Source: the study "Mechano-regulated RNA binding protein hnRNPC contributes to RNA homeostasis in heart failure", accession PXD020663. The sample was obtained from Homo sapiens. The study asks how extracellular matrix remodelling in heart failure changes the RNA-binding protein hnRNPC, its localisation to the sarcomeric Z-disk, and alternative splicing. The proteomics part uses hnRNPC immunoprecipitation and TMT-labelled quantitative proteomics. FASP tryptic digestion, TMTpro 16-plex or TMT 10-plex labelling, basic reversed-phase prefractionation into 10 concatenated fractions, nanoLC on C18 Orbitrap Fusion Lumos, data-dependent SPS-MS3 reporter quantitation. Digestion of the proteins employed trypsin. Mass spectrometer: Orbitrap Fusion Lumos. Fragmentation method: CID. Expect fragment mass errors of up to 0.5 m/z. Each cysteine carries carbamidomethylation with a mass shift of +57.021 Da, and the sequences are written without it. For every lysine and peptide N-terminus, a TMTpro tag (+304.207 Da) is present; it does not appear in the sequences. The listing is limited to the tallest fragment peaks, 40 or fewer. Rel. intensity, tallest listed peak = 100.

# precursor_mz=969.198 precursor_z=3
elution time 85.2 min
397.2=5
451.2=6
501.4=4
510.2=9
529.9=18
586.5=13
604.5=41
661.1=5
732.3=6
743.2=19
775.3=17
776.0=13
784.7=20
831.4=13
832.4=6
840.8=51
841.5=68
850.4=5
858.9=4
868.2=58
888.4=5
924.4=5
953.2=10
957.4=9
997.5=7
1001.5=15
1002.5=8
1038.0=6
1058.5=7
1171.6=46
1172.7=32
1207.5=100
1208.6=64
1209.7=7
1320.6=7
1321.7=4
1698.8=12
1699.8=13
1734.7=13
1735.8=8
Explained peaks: y1 = 451.2; b7^2+ = 501.4; b8^2+ = 529.9; b9^2+ = 586.5; y7^2+ = 604.5; b4 = 732.3; b12^2+ = 743.2; b13-H2O^2+ = 784.7; b5 = 831.4; b5 M+1 = 832.4; b14-H2O^2+ = 840.8; y4-H2O = 850.4; y12-H2O^2+ = 858.9; y4 or y12^2+ = 868.2; b6 = 888.4; y13^2+ = 924.4; y14^2+ = 953.2; y5 = 997.5; b7 = 1001.5; b7 M+1 = 1002.5; y16^2+ = 1038.0; b8 = 1058.5; b9 = 1171.6; b9 M+1 = 1172.7; y7 = 1207.5; y7 M+1 = 1208.6; y8 = 1320.6; y8 M+1 = 1321.7; b14 = 1698.8; b14 M+1 = 1699.8; y12 = 1734.7; y12 M+1 = 1735.8
Leading candidate: AENIVGLGLPDTTIPIECQEK
ID confidence: 99%
Taxon: Homo sapiens
Observed mass: 2904.572 Da
Stretches of unproven order: A1-I4, P10-T12, P15-I16, E17-E20